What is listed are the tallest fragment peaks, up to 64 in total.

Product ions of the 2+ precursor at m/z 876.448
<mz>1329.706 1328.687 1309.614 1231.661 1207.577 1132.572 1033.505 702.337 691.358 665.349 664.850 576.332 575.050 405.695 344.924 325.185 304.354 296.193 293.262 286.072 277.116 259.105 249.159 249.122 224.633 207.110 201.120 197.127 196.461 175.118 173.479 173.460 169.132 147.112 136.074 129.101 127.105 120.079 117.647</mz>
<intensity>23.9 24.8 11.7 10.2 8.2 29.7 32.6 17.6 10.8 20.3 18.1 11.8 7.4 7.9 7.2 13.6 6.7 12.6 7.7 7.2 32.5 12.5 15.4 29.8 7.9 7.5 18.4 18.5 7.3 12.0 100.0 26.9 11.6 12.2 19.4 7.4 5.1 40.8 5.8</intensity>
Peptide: EFFPVVNLDDSTLQK
Posterior probability: 0.99
PTMs: none
Molecular formula: C80H122N18O26
Monoisotopic mass: 1750.8778 Da
Matched intensity: 45%
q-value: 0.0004
Taxon: Labeo rohita
Neutral mass: 1750.881 Da
Peaks accounted for: 120.079 -> immonium F | 129.101 -> y1-H2O | 147.112 -> y1 | 249.122 -> a2 | 259.105 -> b2-H2O | 277.116 -> b2 | 296.193 -> PVV internal | 576.332 -> y5 | 664.850 -> y12++ | 665.349 -> y12++ isotope | 691.358 -> y6 | 1033.505 -> y9 | 1132.572 -> y10 | 1231.661 -> y11 | 1328.687 -> y12

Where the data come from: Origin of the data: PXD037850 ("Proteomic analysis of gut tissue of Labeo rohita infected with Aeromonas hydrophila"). Sample origin: Labeo rohita. Digestion of the proteins employed trypsin. Fragment spectra were generated by HCD and measured on Orbitrap Fusion.